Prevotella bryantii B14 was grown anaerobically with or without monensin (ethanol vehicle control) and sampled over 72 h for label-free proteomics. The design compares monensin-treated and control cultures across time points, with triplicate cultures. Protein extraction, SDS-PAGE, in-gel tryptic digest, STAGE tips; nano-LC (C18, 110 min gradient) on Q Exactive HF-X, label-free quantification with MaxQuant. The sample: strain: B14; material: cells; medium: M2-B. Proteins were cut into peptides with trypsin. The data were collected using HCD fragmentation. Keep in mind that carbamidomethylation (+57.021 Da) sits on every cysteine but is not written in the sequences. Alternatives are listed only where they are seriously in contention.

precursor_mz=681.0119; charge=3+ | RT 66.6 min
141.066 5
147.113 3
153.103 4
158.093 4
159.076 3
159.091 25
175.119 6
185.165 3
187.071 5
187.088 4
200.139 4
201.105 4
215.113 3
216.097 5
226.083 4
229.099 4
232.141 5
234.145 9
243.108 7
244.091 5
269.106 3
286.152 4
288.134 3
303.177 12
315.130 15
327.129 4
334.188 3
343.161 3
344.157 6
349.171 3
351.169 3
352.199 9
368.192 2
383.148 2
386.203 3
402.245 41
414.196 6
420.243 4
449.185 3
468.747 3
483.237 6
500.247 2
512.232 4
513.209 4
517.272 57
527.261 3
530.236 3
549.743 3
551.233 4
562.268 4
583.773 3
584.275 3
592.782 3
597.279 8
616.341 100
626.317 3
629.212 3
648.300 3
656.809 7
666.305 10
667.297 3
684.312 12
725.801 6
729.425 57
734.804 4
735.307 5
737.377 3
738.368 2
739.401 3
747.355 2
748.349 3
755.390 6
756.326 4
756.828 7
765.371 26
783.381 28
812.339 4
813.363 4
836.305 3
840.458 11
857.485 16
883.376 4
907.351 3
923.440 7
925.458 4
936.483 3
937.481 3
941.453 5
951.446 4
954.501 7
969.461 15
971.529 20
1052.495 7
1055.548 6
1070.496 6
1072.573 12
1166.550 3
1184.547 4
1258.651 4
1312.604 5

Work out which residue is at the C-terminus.
The residue is arginine (R).

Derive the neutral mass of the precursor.
Evaluating 3 × (m/z − 1.00728) gives 2040.014 Da.

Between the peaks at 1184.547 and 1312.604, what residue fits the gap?
The residue mass of glutamine (Q) is 128.059, which matches the gap of 128.057.

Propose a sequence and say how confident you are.
1. LTHMNSVWTNQLVDVAGR, probability 0.99

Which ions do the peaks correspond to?
y(1)-NH3+ at 158.093 | W immonium at 159.091 | y(1)+ at 175.119 | y(2)-NH3+ at 215.113 | TN internal at 216.097 | y(2)+ at 232.141 | NQ internal at 243.108 | HM internal at 269.106 | y(3)-NH3+ at 286.152 | WT internal at 288.134 | y(3)+ at 303.177 | b(3)-H2O+ at 334.188 | DVAG internal at 343.161 | TNQ internal at 344.157 | b(3)+ at 352.199 | HMN internal at 383.148 | y(4)+ at 402.245 | y(8)-H2O++ at 420.243 | b(4)+ at 483.237 | y(5)-NH3+ at 500.247 | y(5)+ at 517.272 | WTNQ internal at 530.236 | b(10)-H2O++ at 583.773 | b(10)-H2O++ isotope at 584.275 | b(10)++ at 592.782 | b(5)+ at 597.279 | y(6)+ at 616.341 | b(11)-NH3++ at 648.300 | b(11)++ at 656.809 | b(6)-H2O+ at 666.305 | b(6)+ at 684.312 | y(7)+ at 729.425 | a(7)+ at 755.390 | b(7)-H2O+ at 765.371 | b(7)+ at 783.381 | y(8)-NH3+ at 840.458 | y(8)+ at 857.485 | b(8)-H2O+ at 951.446 | y(9)-NH3+ at 954.501 | b(8)+ at 969.461 | y(9)+ at 971.529 | b(9)-H2O+ at 1052.495 | y(10)-NH3+ at 1055.548 | y(10)+ at 1072.573 | b(10)-H2O+ at 1166.550 | b(10)+ at 1184.547 | y(11)+ at 1258.651 | b(11)+ at 1312.604

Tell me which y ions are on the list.
y1, y2, y3, y4, y5, y6, y7, y8, y9, y10 and y11.

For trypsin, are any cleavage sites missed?
No missed sites.